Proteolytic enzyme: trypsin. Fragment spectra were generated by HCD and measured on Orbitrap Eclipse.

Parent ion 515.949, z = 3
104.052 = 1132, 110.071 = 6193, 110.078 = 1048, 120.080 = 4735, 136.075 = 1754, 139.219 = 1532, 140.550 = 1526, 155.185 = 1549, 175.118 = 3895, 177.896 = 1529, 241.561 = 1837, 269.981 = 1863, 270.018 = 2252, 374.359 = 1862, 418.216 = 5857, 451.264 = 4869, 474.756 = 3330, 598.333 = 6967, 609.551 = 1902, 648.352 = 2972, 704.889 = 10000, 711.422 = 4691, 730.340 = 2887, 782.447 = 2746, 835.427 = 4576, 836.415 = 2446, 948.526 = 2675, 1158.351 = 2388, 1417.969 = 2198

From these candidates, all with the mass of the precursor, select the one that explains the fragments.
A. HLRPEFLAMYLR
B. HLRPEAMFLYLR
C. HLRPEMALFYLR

Select C (HLRPEMALFYLR). Ion types: b and y; matched: 4 for A, 7 for B and 11 for C.

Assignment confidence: confident
Peaks accounted for: 175.118 y1; 451.264 y3; 598.333 y4; 711.422 y5; 782.447 y6; 648.352 y10++; 704.889 y11++; 835.427 b7; 418.216 b7++; 948.526 b8; 474.756 b8++; 104.052 immonium M; 110.071 immonium H; 120.080 immonium F; 136.075 immonium Y